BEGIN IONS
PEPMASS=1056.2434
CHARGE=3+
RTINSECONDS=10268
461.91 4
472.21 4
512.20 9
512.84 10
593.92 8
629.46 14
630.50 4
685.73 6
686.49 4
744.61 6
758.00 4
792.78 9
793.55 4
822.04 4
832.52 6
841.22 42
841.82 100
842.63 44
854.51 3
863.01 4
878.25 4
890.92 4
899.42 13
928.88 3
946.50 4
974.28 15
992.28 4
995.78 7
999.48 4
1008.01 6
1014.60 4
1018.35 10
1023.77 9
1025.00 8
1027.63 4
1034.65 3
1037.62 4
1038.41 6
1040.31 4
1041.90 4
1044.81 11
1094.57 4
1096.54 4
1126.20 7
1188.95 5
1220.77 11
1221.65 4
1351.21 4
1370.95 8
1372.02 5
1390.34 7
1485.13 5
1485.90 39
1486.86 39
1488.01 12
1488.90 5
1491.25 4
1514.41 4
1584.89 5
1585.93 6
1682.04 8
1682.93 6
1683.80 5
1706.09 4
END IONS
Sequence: [+229.1629]-EIPPPFIYAIDPPPGITGPELDTMK[+229.1629]
Estimated confidence: 90%
Other contenders: n/a
Elemental formula: C143[13C]8H234N28[15N]2O41S
Calculated monoisotopic mass: 3165.7078 Da
Explained intensity: 47%
Cleavages seen: 7 of 24
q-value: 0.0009
Protein: Splicing factor 3A subunit 1 (PAPYR_782, A0ABQ8UUG1)
Residues: 113-137
What each peak is:
mz,ion
1220.77,y9
744.61,y12 2+ +PGI
1584.89,y13 +P
1682.04,y14 +P
841.82,y14 2+
899.42,y15 2+ +D
1023.77,b7
629.46,b9 2+ +YA
1370.95,b10 +I
1485.90,b11 +D
974.28,b16 2+
995.78,a7
1221.65,y9 M+1
1372.02,b10 M+1
1486.86,b11 M+1
1585.93,y13 M+1
1682.93,y14 M+1

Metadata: This one is from Paratrimastix pyriformis. Sample details: material: cells; tmt channels: differential centrifugation subcellular fractions (LOPIT). The sample was digested using trypsin. The instrument in this experiment was Orbitrap Fusion; ions were fragmented by CID. MS2 resolution: low (0.5 m/z tolerance).